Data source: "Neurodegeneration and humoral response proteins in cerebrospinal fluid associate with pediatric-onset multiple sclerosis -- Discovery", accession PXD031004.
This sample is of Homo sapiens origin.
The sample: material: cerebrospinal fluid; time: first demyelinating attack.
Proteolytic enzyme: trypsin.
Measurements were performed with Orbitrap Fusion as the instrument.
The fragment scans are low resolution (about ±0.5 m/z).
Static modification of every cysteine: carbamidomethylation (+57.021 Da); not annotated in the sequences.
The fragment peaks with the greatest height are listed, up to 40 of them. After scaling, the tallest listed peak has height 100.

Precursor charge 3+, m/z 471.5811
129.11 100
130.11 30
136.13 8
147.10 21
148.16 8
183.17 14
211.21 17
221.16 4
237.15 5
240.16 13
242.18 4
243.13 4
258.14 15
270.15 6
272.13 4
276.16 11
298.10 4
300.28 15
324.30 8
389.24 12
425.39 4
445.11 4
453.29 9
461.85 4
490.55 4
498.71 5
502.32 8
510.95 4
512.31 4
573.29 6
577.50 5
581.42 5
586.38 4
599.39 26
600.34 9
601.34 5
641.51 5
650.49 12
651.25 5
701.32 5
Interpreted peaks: y1 +K at 147.10; y6 at 650.49; b2 +FQ at 276.16; b4 +LL at 502.32; b10 2+ at 577.50; y1-H2O at 129.11; y2-H2O at 242.18; b2-H2O at 258.14; b5-NH3 at 599.39; y3 or b3 at 389.24; b5-NH3 M+1 at 600.34
Peptide: FQLLNFSSSELK
Reliability: 0.90
Theoretical neutral mass: 1411.7347 Da; Explained intensity: 51%; Bond coverage: 5 of 11; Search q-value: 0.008; Source protein: Cell adhesion molecule 1 (CADM1, Q9BY67); Position in protein: 97-108; Taxon: Homo sapiens; Measured neutral mass: 1411.721 Da